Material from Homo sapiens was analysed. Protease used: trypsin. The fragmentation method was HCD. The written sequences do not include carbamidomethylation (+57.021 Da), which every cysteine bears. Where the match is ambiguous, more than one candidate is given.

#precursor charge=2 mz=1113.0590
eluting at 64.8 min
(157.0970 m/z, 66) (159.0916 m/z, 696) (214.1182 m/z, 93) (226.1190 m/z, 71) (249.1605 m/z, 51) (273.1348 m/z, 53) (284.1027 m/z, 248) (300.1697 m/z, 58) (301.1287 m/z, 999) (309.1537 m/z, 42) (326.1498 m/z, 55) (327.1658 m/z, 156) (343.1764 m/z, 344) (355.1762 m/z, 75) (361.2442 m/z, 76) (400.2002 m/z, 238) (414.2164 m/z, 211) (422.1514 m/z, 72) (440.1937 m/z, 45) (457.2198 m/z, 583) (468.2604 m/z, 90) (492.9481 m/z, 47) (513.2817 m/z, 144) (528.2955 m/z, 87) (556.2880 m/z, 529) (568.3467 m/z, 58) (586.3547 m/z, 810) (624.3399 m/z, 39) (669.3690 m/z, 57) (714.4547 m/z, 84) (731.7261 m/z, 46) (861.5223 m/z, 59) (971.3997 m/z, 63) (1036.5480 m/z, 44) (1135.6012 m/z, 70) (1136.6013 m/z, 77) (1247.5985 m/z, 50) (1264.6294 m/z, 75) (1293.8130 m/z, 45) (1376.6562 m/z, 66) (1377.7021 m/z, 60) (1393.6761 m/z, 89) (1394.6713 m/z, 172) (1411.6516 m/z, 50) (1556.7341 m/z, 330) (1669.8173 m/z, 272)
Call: [Carbamyl]-IWNVIYEENCFKPQTIK 99%
Formula: C102H153N25O29S
Calculated mass: 2224.0987 Da
Protein: ERO1-like protein alpha (ERO1A, Q96HE7)
Location: 199-215
Residues whose order the peaks leave open: N9-C10, P13-Q14, T15-K17
Peak annotations: 361.2442 [y3], 586.3547 [y5], 714.4547 [y6], 861.5223 [y7], 1135.6012 [y9], 1264.6294 [y10], 1393.6761 [y11], 1556.7341 [y12], 1669.8173 [y13], 157.0970 [b1], 343.1764 [b2], 457.2198 [b3], 556.2880 [b4], 669.3690 [b5], 568.3467 [y5-H2O], 1247.5985 [y10-NH3], 1376.6562 [y11-NH3], 440.1937 [b3-NH3], 528.2955 [a4], 214.1182 [internal-NV], 226.1190 [internal-PQ], 273.1348 [internal-WN-CO], 301.1287 [internal-WN], 309.1537 [internal-PQT-H2O], 327.1658 [internal-PQT], 400.2002 [internal-WNV], 422.1514 [internal-NCF], 513.2817 [internal-WNVI], 159.0916 [Imm-W], 1136.6013 [y9 isotope]